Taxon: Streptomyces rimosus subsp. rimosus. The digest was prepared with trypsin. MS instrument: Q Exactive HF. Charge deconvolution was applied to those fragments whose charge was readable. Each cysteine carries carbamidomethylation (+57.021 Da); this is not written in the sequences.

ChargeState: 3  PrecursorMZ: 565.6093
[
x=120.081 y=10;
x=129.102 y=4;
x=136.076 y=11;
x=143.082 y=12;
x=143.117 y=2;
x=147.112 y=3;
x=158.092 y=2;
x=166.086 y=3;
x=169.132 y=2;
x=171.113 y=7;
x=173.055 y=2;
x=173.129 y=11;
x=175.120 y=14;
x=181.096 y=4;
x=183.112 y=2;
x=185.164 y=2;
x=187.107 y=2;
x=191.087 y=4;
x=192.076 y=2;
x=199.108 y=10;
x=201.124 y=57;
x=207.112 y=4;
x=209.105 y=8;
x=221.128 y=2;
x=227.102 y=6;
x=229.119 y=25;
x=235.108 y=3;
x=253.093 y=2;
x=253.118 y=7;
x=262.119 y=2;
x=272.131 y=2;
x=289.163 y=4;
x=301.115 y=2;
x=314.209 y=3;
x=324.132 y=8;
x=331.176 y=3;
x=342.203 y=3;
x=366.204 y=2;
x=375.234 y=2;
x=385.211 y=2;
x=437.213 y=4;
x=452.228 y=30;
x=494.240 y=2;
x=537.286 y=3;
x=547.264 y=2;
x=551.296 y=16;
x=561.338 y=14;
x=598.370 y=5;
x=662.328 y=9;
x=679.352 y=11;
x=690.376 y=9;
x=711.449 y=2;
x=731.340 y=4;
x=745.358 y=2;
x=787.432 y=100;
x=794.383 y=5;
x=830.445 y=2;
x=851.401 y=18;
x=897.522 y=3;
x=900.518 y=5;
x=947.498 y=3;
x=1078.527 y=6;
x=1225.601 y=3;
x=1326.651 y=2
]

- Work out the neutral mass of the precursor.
  1693.806 Da, the result of (m/z minus 1.00728) times 3.

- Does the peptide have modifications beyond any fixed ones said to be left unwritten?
  No, nothing to report.

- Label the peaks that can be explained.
  175.12	y1 +R
289.16	y2 +N
452.23	y3 +Y
551.30	y4 +V
679.35	y5 +Q
794.38	y6 +D
851.40	y7 +G
1078.53	y10 +GGL
1225.60	y11 +F
1326.65	y12 +T
143.08	b2 +AA
731.34	b8
158.09	y1-17
662.33	y5-17
262.12	FGG internal
301.12	GDQ internal
120.08	immonium F
136.08	immonium Y

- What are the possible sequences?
  AAEPTFGGLGDQVYNR (99%)

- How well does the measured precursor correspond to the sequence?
  Expected m/z 565.6093; deviation 0.0 ppm.